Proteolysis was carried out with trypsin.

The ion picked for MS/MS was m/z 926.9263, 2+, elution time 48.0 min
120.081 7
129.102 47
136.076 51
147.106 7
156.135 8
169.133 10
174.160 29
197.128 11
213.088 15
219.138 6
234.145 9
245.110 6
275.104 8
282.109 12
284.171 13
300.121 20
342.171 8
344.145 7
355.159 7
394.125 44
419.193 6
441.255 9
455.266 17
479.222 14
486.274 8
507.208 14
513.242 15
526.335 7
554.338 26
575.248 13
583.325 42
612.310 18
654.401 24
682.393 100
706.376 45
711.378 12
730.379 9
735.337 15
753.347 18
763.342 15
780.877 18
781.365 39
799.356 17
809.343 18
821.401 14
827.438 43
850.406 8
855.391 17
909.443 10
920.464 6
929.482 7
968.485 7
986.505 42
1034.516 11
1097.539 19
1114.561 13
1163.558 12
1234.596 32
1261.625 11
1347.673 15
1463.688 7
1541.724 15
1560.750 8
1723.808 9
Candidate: (ac)-SYPDSFQGFAVVNDHK
How sure: confident
Also possible: none close
Elemental formula: C84H117N21O27 | Matched intensity: 31% | Cleavages seen: 11 of 15 | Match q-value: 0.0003 | Residues the ladder does not order: D4-S5, F9-A10, N13-D14, H15-K16
What each peak is: 284.171 [y2 +HK] | 513.242 [y4 +ND] | 612.310 [y5 +V] | 711.378 [y6 +V] | 929.482 [y8 +FA] | 986.505 [y9 +G] | 1114.561 [y10 +Q] | 1261.625 [y11 +F] | 1463.688 [y13 +DS] | 1560.750 [y14 +P] | 780.877 [y14 2+] | 1723.808 [y15 +Y] | 129.102 [y1-H2O] | 968.485 [y9-H2O] | 1097.539 [y10-NH3] | 275.104 [b2-H2O] | 282.109 [int PDS-H2O] | 300.121 [int PDS] | 575.248 [int PDSFQ] | 120.081 [immonium F] | 136.076 [immonium Y]
Likely also present: YDDLIAENVDPEFVSK (2+), giving 234.145 [y2] | 394.125 [b3] | 507.208 [b4] | 706.376 [y6] | 821.401 [y7] | 1034.516 [y9] | 1163.558 [y10] | 1234.596 [y11] | 1347.673 [y12]